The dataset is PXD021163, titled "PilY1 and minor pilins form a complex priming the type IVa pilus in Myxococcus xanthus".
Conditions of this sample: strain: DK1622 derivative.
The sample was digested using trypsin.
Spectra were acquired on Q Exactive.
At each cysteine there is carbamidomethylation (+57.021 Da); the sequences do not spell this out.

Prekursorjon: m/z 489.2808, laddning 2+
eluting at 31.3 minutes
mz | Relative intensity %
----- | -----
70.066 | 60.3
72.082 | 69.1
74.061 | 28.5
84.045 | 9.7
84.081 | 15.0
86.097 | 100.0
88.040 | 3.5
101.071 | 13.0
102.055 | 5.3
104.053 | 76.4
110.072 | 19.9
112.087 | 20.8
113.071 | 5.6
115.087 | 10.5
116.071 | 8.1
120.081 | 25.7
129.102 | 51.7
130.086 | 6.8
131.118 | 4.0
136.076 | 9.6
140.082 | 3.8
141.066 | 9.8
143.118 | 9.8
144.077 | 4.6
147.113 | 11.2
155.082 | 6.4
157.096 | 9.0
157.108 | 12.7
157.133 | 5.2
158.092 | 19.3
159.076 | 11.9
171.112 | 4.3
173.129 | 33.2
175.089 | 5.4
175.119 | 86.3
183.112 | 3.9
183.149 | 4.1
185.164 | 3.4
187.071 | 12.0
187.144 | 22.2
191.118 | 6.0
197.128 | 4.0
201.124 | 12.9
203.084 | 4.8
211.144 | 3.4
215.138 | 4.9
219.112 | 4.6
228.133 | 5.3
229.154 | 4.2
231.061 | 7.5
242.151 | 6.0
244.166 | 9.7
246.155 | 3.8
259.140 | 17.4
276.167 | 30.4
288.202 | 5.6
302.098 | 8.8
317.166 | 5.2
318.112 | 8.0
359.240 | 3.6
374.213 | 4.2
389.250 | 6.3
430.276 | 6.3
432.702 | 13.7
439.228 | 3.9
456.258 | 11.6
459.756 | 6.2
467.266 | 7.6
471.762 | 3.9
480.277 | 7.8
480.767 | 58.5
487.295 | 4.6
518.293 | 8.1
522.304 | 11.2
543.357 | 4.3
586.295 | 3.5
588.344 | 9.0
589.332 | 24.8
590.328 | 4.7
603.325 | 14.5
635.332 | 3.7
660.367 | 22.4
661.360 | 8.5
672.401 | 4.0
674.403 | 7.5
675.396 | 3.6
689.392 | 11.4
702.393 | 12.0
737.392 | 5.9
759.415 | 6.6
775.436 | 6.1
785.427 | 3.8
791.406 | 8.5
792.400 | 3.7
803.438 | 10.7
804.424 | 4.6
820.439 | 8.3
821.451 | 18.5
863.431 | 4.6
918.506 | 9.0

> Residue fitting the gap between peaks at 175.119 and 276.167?
A gap of 101.048 fits threonine (T), residue mass 101.048.

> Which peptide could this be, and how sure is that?
1. RGLEFVTR [99%]

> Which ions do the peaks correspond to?
72.082 [V immonium], 74.061 [T immonium], 84.045 [E-H2O immonium], 86.097 [L/I immonium], 102.055 [E immonium], 112.087 [R-NH3 immonium], 120.081 [F immonium], 157.108 [y1-H2O], 158.092 [y1-NH3], 175.119 [y1], 259.140 [y2-NH3], 276.167 [y2], 439.228 [b4-NH3], 456.258 [b4], 480.277 [precursor-H2O 2+], 480.767 [precursor-NH3 2+], 522.304 [y4], 586.295 [b5-NH3], 603.325 [b5], 674.403 [a6], 702.393 [b6], 785.427 [b7-H2O], 803.438 [b7], 804.424 [y7-NH3], 821.451 [y7]

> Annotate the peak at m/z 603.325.
For m/z 603.325, the assignment is b5: the first 5 residues (RGLEF), charge 1+.

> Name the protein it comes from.
GDP-mannose 4,6-dehydratase (gmd, Q1D1J6), residues 184 to 191.

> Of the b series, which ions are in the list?
b4, b5, b6 and b7.

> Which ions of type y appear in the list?
y1, y2, y4 and y7.